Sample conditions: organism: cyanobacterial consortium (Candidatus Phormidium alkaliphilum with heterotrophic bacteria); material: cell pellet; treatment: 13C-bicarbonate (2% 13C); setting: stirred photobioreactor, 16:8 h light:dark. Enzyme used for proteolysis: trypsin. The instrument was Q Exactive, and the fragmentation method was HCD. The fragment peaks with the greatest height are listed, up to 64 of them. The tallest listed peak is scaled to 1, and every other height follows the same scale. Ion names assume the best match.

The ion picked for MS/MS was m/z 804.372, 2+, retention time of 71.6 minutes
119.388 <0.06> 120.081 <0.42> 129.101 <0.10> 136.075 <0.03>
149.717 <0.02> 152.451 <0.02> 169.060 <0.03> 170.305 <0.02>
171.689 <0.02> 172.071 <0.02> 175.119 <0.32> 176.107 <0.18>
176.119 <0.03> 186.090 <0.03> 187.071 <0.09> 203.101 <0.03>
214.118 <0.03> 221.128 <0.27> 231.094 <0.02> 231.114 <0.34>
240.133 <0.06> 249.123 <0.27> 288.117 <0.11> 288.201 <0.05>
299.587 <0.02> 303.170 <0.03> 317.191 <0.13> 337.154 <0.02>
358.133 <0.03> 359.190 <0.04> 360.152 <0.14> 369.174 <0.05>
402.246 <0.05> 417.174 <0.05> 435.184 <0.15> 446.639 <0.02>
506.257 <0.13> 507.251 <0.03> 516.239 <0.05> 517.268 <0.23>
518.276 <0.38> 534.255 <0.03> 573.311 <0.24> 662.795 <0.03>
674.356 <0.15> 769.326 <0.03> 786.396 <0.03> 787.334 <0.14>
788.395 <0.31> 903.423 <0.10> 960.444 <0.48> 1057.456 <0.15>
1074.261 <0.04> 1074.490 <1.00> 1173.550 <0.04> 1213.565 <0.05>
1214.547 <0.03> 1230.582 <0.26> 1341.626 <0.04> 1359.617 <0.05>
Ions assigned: {"y1+ +R": 175.119, "y2+ +L": 288.201, "y3+ +N": 402.246, "y5+ +GN": 573.311, "y6+ +T": 674.356, "y7+ +N": 788.395, "y8+ +D": 903.423, "y9+ +G": 960.444, "y10+ +N": 1074.490, "y11+ +V": 1173.550, "y12+ +G": 1230.582, "y13+ +E": 1359.617, "b2+ +FT": 249.123, "b4+ +EG": 435.184, "b5+ +V": 534.255, "y10-NH3+": 1057.456, "y12-NH3+": 1213.565, "y13-H2O+": 1341.626, "b2-H2O+": 231.114, "b3-H2O+": 360.152, "b4-H2O+": 417.174, "b5-H2O+": 516.239, "a2+": 221.128, "a5+": 506.257, "int. EG-H2O": 169.060, "int. NG": 172.071, "int. EG": 187.071, "int. VN": 214.118, "int. TEG": 288.117, "Imm-F": 120.081}
Suggested sequence: FTEGVNGDNTGNNLR, very high, 99%
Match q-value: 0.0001
Order taken from the database: F1-T2, G11-N12